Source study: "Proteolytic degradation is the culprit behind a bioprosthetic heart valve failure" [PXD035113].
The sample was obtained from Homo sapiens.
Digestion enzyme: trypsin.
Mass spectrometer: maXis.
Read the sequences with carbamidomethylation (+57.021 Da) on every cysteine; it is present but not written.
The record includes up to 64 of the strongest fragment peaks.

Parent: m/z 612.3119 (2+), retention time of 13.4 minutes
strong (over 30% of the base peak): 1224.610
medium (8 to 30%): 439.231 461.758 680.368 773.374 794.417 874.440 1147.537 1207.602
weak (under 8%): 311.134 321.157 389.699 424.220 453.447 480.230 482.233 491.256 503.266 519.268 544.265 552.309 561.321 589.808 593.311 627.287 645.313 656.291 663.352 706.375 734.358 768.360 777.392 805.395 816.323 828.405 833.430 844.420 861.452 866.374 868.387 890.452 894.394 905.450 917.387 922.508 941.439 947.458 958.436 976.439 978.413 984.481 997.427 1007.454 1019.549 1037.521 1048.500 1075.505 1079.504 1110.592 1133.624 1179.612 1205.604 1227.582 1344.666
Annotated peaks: y(3) = 439.231, y(4) = 552.309, y(5) = 680.368, y(6) = 794.417, y(7) = 922.508, y(7)++ = 461.758, y(8) = 1037.521, y(8)++ = 519.268, y(2)-NH3 = 321.157, y(5)-NH3 = 663.352, y(6)-NH3 = 777.392, b(6)-NH3 = 768.360
Proposed peptides:
1. WDKNQITYR: very high, 99%
Chemical formula: C55H82N16O16 | Mass error: -0.2 ppm | Bonds covered: 6 of 8 | Protein match: 72 kDa type IV collagenase (MMP2, P08253) | Protein positions: 119-127 | Precursor neutral mass: 1222.609 Da | Residues the ladder does not order: T7-R9